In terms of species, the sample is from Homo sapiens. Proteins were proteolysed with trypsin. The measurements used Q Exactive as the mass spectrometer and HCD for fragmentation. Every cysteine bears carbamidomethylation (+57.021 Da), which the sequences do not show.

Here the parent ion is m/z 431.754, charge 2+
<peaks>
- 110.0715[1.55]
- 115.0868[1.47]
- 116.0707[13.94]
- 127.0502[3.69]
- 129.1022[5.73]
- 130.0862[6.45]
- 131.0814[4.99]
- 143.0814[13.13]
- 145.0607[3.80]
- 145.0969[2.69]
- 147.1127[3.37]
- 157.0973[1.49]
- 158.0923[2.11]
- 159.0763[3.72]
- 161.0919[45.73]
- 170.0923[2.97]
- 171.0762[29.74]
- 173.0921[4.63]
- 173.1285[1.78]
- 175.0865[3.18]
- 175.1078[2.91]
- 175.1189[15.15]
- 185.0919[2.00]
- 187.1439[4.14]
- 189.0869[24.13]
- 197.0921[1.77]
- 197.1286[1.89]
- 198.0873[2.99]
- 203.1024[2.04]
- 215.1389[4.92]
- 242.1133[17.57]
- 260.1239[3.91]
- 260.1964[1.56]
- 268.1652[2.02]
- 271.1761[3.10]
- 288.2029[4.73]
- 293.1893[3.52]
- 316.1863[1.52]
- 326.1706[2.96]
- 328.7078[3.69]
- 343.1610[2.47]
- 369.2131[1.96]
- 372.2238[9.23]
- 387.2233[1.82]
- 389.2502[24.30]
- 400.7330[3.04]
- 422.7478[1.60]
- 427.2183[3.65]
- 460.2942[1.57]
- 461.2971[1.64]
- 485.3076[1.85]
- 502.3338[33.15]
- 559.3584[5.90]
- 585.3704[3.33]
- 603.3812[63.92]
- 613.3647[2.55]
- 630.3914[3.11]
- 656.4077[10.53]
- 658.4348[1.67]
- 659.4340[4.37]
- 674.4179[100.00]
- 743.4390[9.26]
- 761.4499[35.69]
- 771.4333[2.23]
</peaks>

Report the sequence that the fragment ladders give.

From precursor m/z 431.754 and charge 2+, the neutral mass comes to 861.493 Da.

For the y series, read from the C-terminus and start from water plus a proton (19.018):
y1 175.1189: +156.1011 = R
y2 288.2029: +113.0840 = L/I
y3 389.2502: +101.0473 = T
y4 502.3338: +113.0836 = L/I
y5 603.3812: +101.0474 = T
y6 674.4179: +71.0367 = A
y7 761.4499: +87.0320 = S
Remainder from the last y ion to MH+: 101.05 = T

b ions, from the N-terminus, starting at a proton (1.007):
b2 189.0869: +188.0796 = a gap consistent with G + M, or S + T
b3 260.1239: +71.0370 = A

matched_peptide = TSATLTIR; calculated_mass = 861.492 Da. The steps do not tell L from I, so the letters chosen there are not shown by the ladders.

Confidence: 99%
Assigned peaks: 131.0814 internal SA-CO; 145.0969 internal AT-CO; 158.0923 y1-NH3; 159.0763 internal SA; 161.0919 a2; 171.0762 b2-H2O; 173.0921 internal AT; 175.1189 y1; 187.1439 internal TL-CO; 189.0869 b2; 197.1286 internal TL-H2O; 215.1389 internal TL; 242.1133 b3-H2O; 260.1239 b3; 271.1761 y2-NH3; 288.2029 y2; 293.1893 y5-H2O++; 316.1863 internal TLT; 328.7078 y6-H2O++; 343.1610 b4-H2O; 372.2238 y3-NH3; 387.2233 internal ATLT; 389.2502 y3; 422.7478 p-H2O++; 485.3076 y4-NH3; 502.3338 y4; 585.3704 y5-H2O; 603.3812 y5; 656.4077 y6-H2O; 674.4179 y6; 743.4390 y7-H2O; 761.4499 y7